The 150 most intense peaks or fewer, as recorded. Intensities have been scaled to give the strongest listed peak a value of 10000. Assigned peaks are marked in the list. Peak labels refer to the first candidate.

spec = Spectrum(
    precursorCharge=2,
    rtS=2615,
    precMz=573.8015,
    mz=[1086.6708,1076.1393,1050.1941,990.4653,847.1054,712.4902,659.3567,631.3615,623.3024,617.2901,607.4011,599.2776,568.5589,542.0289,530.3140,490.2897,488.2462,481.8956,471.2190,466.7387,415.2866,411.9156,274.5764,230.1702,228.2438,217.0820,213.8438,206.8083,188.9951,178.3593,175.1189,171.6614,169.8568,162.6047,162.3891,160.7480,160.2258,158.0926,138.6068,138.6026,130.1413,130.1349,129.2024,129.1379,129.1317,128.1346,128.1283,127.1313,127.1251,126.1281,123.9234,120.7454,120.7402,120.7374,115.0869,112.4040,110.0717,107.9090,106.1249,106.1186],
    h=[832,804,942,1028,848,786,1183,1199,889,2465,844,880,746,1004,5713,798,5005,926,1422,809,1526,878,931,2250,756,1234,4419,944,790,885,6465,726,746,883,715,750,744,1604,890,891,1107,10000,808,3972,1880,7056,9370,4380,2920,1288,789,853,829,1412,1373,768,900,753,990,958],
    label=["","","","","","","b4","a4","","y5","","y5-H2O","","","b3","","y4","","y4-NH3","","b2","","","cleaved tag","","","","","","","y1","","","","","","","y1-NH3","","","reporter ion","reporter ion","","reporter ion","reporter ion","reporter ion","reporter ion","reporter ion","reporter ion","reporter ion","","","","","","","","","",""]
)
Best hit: GK[TMT6plex]DEPSER, strong
Modifications: a TMT 6/10/11-plex tag on K2
Molecular formula: C44[13C]4H80N13[15N]O18
Explained intensity: 65%
Backbone bonds with an ion: 4 of 7
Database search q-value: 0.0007
Protein's organism: Drosophila melanogaster
Precursor neutral mass: 1145.588 Da

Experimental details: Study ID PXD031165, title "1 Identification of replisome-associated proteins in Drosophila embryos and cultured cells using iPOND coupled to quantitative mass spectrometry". The sample was prepared from Drosophila melanogaster. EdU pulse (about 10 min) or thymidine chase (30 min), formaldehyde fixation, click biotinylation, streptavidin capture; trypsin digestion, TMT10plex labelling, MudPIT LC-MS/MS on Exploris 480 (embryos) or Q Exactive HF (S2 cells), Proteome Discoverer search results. Sample conditions: material: whole embryos; time: 3-5 h after egg laying (post-MZT); extract: iPOND streptavidin pull-down of EdU-labelled nascent chromatin; multiplexed conditions: EdU pulse and thymidine chase replicates. Enzyme: trypsin. Fragmentation used: HCD.